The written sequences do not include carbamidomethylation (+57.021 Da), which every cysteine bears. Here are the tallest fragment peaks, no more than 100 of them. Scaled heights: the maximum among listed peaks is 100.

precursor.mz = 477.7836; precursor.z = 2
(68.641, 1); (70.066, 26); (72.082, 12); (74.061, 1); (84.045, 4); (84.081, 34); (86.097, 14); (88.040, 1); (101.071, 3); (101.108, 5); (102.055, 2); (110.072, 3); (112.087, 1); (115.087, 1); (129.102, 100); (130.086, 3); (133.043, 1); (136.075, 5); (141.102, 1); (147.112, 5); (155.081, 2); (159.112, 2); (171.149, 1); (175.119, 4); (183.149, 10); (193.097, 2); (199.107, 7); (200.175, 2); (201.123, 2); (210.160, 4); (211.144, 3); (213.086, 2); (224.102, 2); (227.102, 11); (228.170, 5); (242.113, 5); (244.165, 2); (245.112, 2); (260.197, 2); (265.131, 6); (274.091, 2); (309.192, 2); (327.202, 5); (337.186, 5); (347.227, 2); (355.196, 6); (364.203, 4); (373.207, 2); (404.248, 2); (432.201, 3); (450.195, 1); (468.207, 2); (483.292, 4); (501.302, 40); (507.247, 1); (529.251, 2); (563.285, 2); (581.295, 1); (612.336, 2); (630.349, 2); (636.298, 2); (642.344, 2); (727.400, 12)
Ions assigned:
- Imm-P, 70.066
- Imm-V, 72.082
- Imm-E-H2O, 84.045
- Imm-K-NH3, 84.081
- Imm-L/I, 86.097
- a1, 101.108
- Imm-E, 102.055
- y1-H2O, 129.102
- y1-NH3, 130.086
- y1, 147.112
- a2, 200.175
- b2-H2O, 210.160
- b2-NH3, 211.144
- internal PGS-H2O, 224.102
- b2, 228.170
- internal PGS, 242.113
- y2, 260.197
- y3, 347.227
- y7-H2O++, 355.196
- y7++, 364.203
- y4, 404.248
- internal PEPGS, 468.207
- y5-H2O, 483.292
- y5, 501.302
- internal PEPGSI, 581.295
- y6-H2O, 612.336
- y6, 630.349
- y7, 727.400
Peptide call: KVPEPGSIK
Confidence in the match: 0.99
Calculated monoisotopic mass: 953.5546 Da | Precursor mass error: -2.0 ppm | Cleavages seen: 7 of 8 | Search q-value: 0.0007 | Protein match: Small proline-rich protein 3 (SPRR3, Q9UBC9) | Position in protein: 108-116 | Protein's organism: Homo sapiens | Neutral mass: 953.553 Da

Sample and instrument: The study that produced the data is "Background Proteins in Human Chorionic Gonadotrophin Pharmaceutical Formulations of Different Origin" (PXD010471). Species sampled: Homo sapiens. Proteins were digested with trypsin. Spectra from Q Exactive, fragmentation method HCD.